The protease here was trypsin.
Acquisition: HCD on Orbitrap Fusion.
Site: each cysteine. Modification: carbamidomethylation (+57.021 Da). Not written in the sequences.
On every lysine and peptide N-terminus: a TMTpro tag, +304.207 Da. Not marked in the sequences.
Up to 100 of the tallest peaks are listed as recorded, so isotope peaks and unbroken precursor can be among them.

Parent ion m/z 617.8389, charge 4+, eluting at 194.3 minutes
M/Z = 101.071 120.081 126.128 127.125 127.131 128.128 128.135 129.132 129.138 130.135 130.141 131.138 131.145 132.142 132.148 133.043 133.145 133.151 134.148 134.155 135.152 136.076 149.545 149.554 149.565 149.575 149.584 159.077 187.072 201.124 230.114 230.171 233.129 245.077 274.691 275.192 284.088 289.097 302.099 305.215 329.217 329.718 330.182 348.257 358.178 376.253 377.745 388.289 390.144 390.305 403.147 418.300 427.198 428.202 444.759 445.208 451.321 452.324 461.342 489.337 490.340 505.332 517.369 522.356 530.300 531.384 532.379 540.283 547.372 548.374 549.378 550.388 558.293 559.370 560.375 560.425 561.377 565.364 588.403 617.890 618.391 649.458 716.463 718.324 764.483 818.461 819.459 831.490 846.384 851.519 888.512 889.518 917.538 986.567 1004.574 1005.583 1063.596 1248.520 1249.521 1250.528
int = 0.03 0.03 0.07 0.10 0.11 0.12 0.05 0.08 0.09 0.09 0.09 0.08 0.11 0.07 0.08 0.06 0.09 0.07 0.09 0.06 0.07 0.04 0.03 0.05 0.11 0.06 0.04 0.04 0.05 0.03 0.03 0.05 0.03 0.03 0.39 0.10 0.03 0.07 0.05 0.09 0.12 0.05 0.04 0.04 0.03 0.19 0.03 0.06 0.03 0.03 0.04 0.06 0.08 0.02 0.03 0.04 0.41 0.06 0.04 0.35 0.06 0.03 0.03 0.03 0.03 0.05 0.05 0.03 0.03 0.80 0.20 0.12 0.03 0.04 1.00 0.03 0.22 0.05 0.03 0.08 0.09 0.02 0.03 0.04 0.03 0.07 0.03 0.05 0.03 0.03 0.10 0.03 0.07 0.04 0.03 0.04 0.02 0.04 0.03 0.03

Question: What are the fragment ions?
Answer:
451.321 → y1
548.374 → y2
274.691 → y2^2+
1063.596 → y7
376.253 → b1
489.337 → b2
560.375 → b3
917.538 → b6
1004.574 → b7
444.759 → y5-NH3^2+
986.567 → b7-H2O
348.257 → a1
461.342 → a2
532.379 → a3
159.077 → internal TG
187.072 → internal GE
201.124 → internal SL
230.114 → internal QT
245.077 → internal ED
284.088 → internal GED-H2O
289.097 → internal CQ
302.099 → internal GED
358.178 → internal PPY
390.144 → internal CQT
403.147 → internal TGED
445.208 → internal PPYS
558.293 → internal PPYSL
718.324 → internal PPYSLC
101.071 → imm(Q)
133.043 → imm(C(cam))
136.076 → imm(Y)
305.215 → whole tag
126.128 → reporter ion
127.125 → reporter ion
127.131 → reporter ion
128.128 → reporter ion
128.135 → reporter ion
129.132 → reporter ion
129.138 → reporter ion
130.135 → reporter ion
130.141 → reporter ion
131.138 → reporter ion
131.145 → reporter ion
132.142 → reporter ion
132.148 → reporter ion
133.145 → reporter ion
133.151 → reporter ion
134.148 → reporter ion
134.155 → reporter ion
135.152 → reporter ion
275.192 → y2^2+ isotope
452.324 → y1 isotope
490.340 → b2 isotope
549.378 → y2 isotope
561.377 → b3 isotope
1005.583 → b7 isotope

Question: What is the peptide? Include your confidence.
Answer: AIAPPYSLCQTGEDLPK
Confidence in the match: confident, 99%

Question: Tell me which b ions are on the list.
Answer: b1, b2, b3, b6 and b7.

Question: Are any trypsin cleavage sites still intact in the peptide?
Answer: None present.